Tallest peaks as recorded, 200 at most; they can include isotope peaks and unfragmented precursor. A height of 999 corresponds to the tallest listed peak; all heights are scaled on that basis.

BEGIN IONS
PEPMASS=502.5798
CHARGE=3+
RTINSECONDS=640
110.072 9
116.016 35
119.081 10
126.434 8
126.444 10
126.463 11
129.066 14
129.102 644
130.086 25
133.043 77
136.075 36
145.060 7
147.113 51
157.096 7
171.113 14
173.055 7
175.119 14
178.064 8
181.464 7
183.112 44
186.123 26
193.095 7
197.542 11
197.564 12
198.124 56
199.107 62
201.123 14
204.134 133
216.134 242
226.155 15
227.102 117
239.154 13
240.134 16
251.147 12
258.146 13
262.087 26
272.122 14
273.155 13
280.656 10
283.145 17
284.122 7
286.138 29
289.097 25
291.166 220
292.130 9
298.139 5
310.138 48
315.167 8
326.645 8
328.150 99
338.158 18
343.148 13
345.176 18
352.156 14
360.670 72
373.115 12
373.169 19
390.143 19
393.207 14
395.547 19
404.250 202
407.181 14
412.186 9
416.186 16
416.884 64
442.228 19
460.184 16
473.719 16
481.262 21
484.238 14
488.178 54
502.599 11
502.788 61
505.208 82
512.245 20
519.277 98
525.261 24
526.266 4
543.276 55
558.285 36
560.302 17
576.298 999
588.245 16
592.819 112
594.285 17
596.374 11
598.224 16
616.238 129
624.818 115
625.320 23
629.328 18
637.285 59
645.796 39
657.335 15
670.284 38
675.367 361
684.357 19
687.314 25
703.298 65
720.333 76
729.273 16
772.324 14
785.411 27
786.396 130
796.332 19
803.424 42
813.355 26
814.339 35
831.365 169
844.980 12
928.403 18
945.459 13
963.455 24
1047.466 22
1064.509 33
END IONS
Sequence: SKPETC[Carbamidomethyl]QVGDLSGK - very strong
Calculated monoisotopic mass: 1504.7192 Da; Error: -1.1 ppm; Explained intensity: 77%; Cleavages seen: 12 of 13; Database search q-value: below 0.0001
Fragment assignments: y1 (147.113), y2 (204.134), y3 (291.166), y4 (404.250), y5 (519.277), y6 (576.298), y7 (675.367), y8 (803.424), y9 (963.455), y10 (1064.509), y12++ (645.796), b2 (216.134), b3++ (157.096), b4 (442.228), b5 (543.276), b6++ (352.156), b7 (831.365), b7++ (416.186), y1-H2O (129.102), y1-NH3 (130.086), y2-H2O (186.123), y3-H2O (273.155), y6-H2O (558.285), y8-H2O (785.411), y8-NH3 (786.396), y8-H2O++ (393.207), y9-NH3++ (473.719), y10-NH3 (1047.466), y12-NH3++ (637.285), b2-H2O (198.124), b2-NH3 (199.107), b5-H2O (525.261), b6-H2O++ (343.148), b7-H2O (813.355), b7-NH3 (814.339), b7-H2O++ (407.181), internal SG (145.060), internal GD (173.055), internal LS-H2O (183.112), internal LS (201.123), internal KP (226.155), internal PE (227.102), internal LSG-H2O (240.134), internal LSG (258.146), internal TC[Carbamidomethyl] (262.087), internal VGD (272.122), internal GDL (286.138), internal C[Carbamidomethyl]Q (289.097), internal PET-H2O (310.138), internal PET (328.150), internal GDLS (373.169), internal TC[Carbamidomethyl]Q (390.143), internal PETC[Carbamidomethyl] (488.178), internal PETC[Carbamidomethyl]Q (616.238), immonium C(cam) (133.043), b5-H2O isotope (526.266)

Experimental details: The sample was sourced from Sordaria macrospora. Experimental condition: strain: R19027 (wild type); genotype: wild type; genome: PRJNA391581; material: mycelium; time: 7 days; medium: BMM liquid medium; method: trypsin digestion, pH 8. The digestion used trypsin.